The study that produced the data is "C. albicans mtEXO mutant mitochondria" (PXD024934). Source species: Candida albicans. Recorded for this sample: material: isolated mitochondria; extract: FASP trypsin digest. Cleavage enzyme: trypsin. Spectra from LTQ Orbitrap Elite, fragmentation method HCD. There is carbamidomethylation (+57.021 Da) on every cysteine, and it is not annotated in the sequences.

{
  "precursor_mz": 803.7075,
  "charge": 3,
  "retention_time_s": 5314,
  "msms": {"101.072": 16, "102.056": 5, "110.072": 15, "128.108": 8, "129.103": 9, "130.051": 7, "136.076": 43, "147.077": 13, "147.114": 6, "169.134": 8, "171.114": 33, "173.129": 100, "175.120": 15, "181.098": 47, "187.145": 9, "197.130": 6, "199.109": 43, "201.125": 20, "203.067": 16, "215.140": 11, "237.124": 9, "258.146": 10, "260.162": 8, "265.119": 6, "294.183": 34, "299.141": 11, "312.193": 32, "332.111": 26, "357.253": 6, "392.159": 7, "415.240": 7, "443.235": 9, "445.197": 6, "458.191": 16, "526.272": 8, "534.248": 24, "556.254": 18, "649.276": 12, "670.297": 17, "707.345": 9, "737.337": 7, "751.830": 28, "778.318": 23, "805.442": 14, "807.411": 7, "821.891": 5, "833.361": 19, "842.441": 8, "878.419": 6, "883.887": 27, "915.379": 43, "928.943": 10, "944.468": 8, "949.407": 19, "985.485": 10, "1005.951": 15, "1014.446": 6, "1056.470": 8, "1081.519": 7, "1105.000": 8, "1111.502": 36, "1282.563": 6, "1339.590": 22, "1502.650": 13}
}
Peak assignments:
- imm(E), 102.056
- imm(H), 110.072
- imm(Y), 136.076
- internal-VP-CO, 169.134
- internal-PT-CO, 171.114
- a2, 173.129
- y1, 175.120
- internal-PT-H2O, 181.098
- internal-TL-CO, 187.145
- internal-VP, 197.130
- internal-PT, 199.109
- b2, 201.125
- internal-TL, 215.140
- internal-TY-CO, 237.124
- internal-TY, 265.119
- internal-PTL-H2O, 294.183
- internal-PTL, 312.193
- internal-YGGN, 392.159
- internal-PTLM, 443.235
- y7 2+, 458.191
- y4, 534.248
- y9 2+, 556.254
- y5, 649.276
- y12 2+, 670.297
- internal-PTLMTY, 707.345
- y13 2+, 751.830
- y6, 778.318
- y14 2+, 833.361
- y15 2+, 883.887
- y7, 915.379
- y16 2+, 949.407
- y17 2+, 1005.951
- y8, 1014.446
- y18 2+, 1056.470
- y19 2+, 1105.000
- y9, 1111.502
- y11, 1282.563
- y12, 1339.590
- y13, 1502.650
Candidate peptides: {"TVPTLMTYYGGNPVHEDNMNR": "99%"}
Formula: C103H157N29O34S2; Theoretical neutral mass: 2408.0889 Da; Precursor error: +4.9 ppm; Explained intensity: 78%; Organism: Candida albicans